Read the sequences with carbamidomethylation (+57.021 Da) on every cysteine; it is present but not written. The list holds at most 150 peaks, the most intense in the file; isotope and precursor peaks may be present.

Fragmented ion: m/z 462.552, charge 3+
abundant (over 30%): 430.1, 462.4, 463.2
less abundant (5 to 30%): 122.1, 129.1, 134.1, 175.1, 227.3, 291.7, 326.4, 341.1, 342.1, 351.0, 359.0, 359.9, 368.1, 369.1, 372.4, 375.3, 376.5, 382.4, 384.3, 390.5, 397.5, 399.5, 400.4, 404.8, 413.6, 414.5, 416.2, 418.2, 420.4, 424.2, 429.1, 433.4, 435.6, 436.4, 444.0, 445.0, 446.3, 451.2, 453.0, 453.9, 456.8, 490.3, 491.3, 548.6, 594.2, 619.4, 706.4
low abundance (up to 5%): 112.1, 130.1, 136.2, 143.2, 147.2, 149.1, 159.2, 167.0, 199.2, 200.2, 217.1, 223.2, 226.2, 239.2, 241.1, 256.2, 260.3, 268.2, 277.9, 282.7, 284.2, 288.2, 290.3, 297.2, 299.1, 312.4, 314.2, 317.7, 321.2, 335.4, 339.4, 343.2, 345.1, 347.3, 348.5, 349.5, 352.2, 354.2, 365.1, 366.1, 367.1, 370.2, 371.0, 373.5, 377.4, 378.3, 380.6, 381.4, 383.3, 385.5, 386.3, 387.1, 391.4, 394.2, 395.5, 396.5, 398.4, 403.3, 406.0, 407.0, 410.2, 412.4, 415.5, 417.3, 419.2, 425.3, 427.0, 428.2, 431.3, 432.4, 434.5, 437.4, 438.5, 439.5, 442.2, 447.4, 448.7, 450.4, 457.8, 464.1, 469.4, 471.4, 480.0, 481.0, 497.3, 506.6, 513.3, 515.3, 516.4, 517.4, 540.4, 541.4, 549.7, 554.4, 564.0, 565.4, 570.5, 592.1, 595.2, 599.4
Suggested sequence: VRKS(+79.97)ESEDSIR [95%]
Mods: phosphorylation on S4
Matched intensity: 18%
Backbone bonds with an ion: 7 of 10
Protein: Sodium channel protein type 2 subunit alpha (SCN2A, Q99250)
Protein positions: 523-533
Taxon: Homo sapiens
Neutral mass: 1384.634 Da
Residues the ladder does not order: V1-R2, K3-E5
Labelled peaks:
ion	m/z
y1	175.1
b2	256.2
y2	288.2
b5-H3PO4^2+	291.7
y3	375.3
b3 or b6^2+	384.3
precursor-H3PO4^3+	430.1
precursor-H2O^3+	456.8
y4	490.3
y4 isotope	491.3
y5	619.4
y6	706.4

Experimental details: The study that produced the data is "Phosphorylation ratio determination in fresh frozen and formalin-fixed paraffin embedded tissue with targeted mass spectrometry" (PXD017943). Origin (species): Homo sapiens. Conditions of this sample: material: formalin-fixed paraffin-embedded brain tissue; clinical group: normal brain. Instrument | Orbitrap Fusion Lumos. Low-resolution MS/MS; allow 0.5 m/z on fragment masses.